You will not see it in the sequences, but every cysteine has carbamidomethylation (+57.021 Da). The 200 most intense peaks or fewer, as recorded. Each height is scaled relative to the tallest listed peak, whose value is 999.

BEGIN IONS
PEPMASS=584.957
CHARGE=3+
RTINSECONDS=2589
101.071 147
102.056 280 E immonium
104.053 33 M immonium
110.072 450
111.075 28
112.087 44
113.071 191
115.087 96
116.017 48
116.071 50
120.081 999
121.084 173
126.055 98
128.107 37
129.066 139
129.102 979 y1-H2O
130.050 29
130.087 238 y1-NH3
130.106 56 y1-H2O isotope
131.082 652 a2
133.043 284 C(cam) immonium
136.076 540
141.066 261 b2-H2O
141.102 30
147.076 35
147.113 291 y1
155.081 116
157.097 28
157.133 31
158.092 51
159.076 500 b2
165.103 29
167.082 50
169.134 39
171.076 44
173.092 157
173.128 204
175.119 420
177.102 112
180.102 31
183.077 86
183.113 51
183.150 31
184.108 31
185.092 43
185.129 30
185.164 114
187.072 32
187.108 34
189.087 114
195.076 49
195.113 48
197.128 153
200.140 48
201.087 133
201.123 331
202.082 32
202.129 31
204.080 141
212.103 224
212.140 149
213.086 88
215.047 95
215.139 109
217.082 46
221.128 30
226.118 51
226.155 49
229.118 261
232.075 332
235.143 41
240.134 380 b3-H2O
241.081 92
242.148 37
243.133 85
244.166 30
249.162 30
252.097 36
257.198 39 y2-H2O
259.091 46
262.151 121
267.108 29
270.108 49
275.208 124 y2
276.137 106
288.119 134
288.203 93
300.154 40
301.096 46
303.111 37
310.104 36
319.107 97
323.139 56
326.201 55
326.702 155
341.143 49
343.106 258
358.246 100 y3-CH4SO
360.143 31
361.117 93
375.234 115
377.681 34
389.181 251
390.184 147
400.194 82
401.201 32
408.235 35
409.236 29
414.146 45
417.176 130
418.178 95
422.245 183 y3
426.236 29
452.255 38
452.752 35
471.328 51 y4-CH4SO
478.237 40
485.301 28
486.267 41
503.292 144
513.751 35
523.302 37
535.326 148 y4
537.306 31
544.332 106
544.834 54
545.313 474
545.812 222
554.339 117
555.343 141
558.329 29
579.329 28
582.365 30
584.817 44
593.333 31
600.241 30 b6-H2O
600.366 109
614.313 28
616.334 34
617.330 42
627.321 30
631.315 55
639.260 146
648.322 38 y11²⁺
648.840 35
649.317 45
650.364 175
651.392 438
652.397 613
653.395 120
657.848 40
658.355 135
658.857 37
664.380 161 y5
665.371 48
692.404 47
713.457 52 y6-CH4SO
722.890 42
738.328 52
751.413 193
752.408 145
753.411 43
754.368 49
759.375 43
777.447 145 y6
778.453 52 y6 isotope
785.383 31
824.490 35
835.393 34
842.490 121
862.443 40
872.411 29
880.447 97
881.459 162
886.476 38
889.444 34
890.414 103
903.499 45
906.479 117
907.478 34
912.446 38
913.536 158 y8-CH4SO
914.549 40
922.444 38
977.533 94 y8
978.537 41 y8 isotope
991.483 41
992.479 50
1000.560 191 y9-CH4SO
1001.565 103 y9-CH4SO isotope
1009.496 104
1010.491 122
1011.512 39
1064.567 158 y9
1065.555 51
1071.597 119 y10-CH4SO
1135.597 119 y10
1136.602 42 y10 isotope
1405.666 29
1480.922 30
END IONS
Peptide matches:
1. GTVEACASAEIEIM[Oxidation]KK: 99%
Mods: oxidation on M14
Molecular formula: C72H125N19O27S2
Measured neutral mass: 1751.849 Da

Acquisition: The sample material stems from Homo sapiens. Sample details: material: primary fibroblasts; treatment: untreated control; extract: nuclear protein fraction; method: LC-MS/MS Q Exactive, data-dependent, label-free. Digested with trypsin. How were the ions fragmented? By HCD.